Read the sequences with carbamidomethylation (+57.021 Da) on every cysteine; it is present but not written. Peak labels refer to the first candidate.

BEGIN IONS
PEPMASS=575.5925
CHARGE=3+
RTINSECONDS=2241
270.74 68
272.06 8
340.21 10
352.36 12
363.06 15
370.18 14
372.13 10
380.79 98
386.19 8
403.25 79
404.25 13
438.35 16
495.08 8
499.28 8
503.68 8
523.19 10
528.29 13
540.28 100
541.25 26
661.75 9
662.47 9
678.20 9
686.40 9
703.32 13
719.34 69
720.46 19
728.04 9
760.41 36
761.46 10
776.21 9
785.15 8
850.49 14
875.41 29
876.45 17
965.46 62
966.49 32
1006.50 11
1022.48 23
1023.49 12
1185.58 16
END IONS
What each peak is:
| m/z | ion |
|---|---|
| 270.74 | y4++ |
| 370.18 | b3 |
| 380.79 | y6++ |
| 386.19 | y3-NH3 |
| 403.25 | y3 |
| 404.25 | y3 isotope |
| 438.35 | y7++ |
| 503.68 | y8++ |
| 523.19 | y4-NH3 |
| 528.29 | a4 |
| 540.28 | y4 |
| 541.25 | y4 isotope |
| 661.75 | b10++ |
| 678.20 | y10++ |
| 686.40 | y5-NH3 |
| 703.32 | y5 |
| 728.04 | y11++ |
| 760.41 | y6 |
| 761.46 | y6 isotope |
| 776.21 | b12++ |
| 850.49 | b6 |
| 875.41 | y7 |
| 876.45 | y7 isotope |
| 965.46 | b7 |
| 966.49 | b7 isotope |
| 1006.50 | y8 |
| 1022.48 | b8 |
| 1023.49 | b8 isotope |
| 1185.58 | b9 |
Top hit: NRVWYMDGYHNNR - 99%
Mods: none | Precursor mass error: -4.7 ppm | Share of listed intensity explained: 81% | Bond coverage: 9 of 12 | Measured neutral mass: 1723.756 Da | Peptide ends: one end was not made by the enzyme

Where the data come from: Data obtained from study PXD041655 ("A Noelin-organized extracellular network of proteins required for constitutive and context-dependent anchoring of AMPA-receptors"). The study's record names Mus musculus and Rattus norvegicus. Recorded for this sample: method: Orbitrap Elite, nanoLC-MS/MS, CID top-10, positive; genotype: wild type; treatment: affinity purification with anti-His-tag antibody. The proteins were cleaved with trypsin. Ion dissociation was performed by CID. Fragment m/z values are accurate only to about 0.5.